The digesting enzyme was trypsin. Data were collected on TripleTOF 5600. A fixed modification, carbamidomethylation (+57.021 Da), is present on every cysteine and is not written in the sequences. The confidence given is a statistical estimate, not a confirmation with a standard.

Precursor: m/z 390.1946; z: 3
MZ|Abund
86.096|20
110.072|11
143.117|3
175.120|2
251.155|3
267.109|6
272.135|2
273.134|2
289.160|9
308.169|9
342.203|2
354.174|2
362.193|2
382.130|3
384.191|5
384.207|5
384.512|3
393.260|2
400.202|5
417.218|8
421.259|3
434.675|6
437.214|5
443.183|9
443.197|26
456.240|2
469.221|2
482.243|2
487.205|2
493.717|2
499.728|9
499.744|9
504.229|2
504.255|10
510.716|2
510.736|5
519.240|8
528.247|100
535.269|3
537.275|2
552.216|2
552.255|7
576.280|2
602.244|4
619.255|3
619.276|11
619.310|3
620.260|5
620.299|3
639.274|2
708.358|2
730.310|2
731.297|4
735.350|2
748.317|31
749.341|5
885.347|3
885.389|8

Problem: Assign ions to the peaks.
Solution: {"y1 +R": 175.120, "y2 +N": 289.160, "y3 +Q": 417.218, "y4 +S": 504.255, "y5 +D": 619.276, "y6 +E": 748.317, "y7 +H": 885.389, "y7^2+": 443.197, "y8^2+ +I": 499.744, "y9^2+ +G": 528.247, "b4": 421.259, "y2-17": 272.135, "y3-17": 400.202, "y5-17": 602.244, "y6-18": 730.310, "y6-17": 731.297, "y7-17^2+": 434.675, "y9-18^2+": 519.240, "a2": 143.117, "a4": 393.260, "parent-18^3+": 384.191, "internal HE": 267.109, "internal GIHE": 437.214, "imm L/I": 86.096, "imm H": 110.072}

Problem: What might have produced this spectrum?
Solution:
- LGIHEDSQNR (99%)